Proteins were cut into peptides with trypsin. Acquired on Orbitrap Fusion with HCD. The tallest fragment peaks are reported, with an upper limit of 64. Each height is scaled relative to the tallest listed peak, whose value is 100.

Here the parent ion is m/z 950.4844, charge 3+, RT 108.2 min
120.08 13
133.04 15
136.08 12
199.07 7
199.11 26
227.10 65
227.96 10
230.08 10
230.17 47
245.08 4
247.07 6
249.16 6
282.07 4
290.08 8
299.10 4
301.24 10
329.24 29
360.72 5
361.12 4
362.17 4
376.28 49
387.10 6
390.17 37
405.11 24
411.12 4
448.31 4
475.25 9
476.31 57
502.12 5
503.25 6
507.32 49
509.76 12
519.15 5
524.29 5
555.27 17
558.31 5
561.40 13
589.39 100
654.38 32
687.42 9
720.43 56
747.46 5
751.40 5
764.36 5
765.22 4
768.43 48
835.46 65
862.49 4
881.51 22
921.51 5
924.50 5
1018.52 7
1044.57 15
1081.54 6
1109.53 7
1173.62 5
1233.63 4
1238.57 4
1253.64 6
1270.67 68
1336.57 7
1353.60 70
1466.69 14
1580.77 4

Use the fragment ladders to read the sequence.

The 3+ precursor at m/z 950.4844 corresponds to a neutral mass of 2848.431 Da.

y series | from C-terminus | start H2O + H+ (19.018):
y1 376.28: +357.26 = K(+229.16)
y2 507.32: +131.04 = M
y3 654.38: +147.06 = F
y4 768.43: +114.05 = N
y5 881.51: +113.08 = L/I
y6 1044.57: +163.06 = Y
y7 1173.62: +129.05 = E
y8 1270.67: +97.05 = P
From the last y ion up to MH+: 1578.77 = an unread stretch

Starting from a proton (1.007), the b series reads from the N-terminus:
b1 329.24: +328.23 = V with the terminal +229.16
b2 476.31: +147.07 = F
b3 589.39: +113.08 = L/I
b4 720.43: +131.04 = M
b5 835.46: +115.03 = D
b7 1109.53: +274.07 = a gap consistent with C(+57.02) + N
b8 1238.57: +129.04 = E
b9 1353.60: +115.03 = D
b10 1466.69: +113.09 = L/I

From b 1466.69, y 1270.67 and the neutral mass: 113.09 = L/I

These steps get as far as [TMT6plex]-VFLMD<gap 274.07>EDLLPEYLNFMK[TMT6plex], leaving the gaps open. Each L may be isoleucine.

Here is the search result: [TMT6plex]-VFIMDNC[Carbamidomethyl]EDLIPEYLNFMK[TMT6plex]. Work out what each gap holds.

NC[Carbamidomethyl] accounts for the 274.07 gap (calc. 274.074).
Calculated mass 2848.426 Da; observed 2848.431 Da.

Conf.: 99%
Annotation:
120.08  imm. F
133.04  imm. C(cam)
136.08  imm. Y
199.11  internal-PE-28
227.10  internal-PE
230.08  internal-DN
230.17  cleaved tag
245.08  internal-ED
247.07  internal-MD
290.08  internal-C[Carbamidomethyl]E
301.24  a1
329.24  b1
361.12  internal-MDN
376.28  y1
387.10  internal-C[Carbamidomethyl]ED-18
390.17  internal-PEY
405.11  internal-C[Carbamidomethyl]ED
448.31  a2
476.31  b2
503.25  internal-IPEY
507.32  y2
519.15  internal-DNC[Carbamidomethyl]E
561.40  a3
589.39  b3
654.38  y3
720.43  b4
751.40  y4-17
764.36  internal-PEYLNF
768.43  y4
835.46  b5
881.51  y5
1044.57  y6
1081.54  a7
1109.53  b7
1173.62  y7
1238.57  b8
1253.64  y8-17
1270.67  y8
1336.57  b9-17
1353.60  b9
1466.69  b10